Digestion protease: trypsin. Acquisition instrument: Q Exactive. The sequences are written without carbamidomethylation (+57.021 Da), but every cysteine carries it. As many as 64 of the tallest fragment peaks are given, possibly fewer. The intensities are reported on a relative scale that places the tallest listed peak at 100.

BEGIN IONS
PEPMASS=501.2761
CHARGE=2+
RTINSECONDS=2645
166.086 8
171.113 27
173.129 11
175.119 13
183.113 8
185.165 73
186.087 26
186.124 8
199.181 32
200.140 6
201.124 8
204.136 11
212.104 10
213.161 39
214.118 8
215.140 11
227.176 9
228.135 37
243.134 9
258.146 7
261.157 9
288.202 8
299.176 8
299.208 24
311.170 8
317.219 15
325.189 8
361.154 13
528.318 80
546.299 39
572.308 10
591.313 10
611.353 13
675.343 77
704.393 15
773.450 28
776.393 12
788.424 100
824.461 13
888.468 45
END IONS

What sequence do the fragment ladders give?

Taking the precursor at m/z 501.2761 with its charge of 2+, we get a neutral mass of 1000.538 Da.

y series read C-terminus first; origin at water plus a proton (19.018):
y2 204.136: +185.118 = a gap consistent with G + K
y3 317.219: +113.083 = L/I
y5 528.318: +211.099 = a gap consistent with N + P
y6 675.343: +147.025 = M(+15.99)
y 888.468: +213.125 = a gap consistent with G + R, or N + V
Delta (MH+ - last y): 113.08 = L/I

b-ion series, N-terminus onward, starting at 1.007 (a proton):
b2 171.113: +170.106 = a gap consistent with A + V, or G + L/I
b3 228.135: +57.022 = G

The complement of y 888.468 lies 57.03 from b 171.113: G
The complement of y 675.343 lies 99.07 from b 228.135: V

Result: LGGVM(ox)(211.099 Da)L(185.118 Da), incomplete where a mass is shown. L stands for leucine or isoleucine, which have the same mass.

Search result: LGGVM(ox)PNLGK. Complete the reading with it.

211.099 = PN (calculated 211.096)
185.118 = GK (calculated 185.116)
Its calculated mass is 1000.538 Da, and the precursor gives 1000.538.

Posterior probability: 99%
Annotation: 528.32 = y5, 675.34 = y6, 888.47 = y9, 228.14 = b3, 171.11 = b2, 299.21 = y3-H2O, 317.22 = y3, 824.46 = y9-CH4SO, 611.35 = y6-CH4SO, 361.15 = internal GGVM(ox), 204.14 = y2, 186.12 = y2-H2O, 325.19 = internal PNL, 214.12 = internal GGV, 200.14 = a3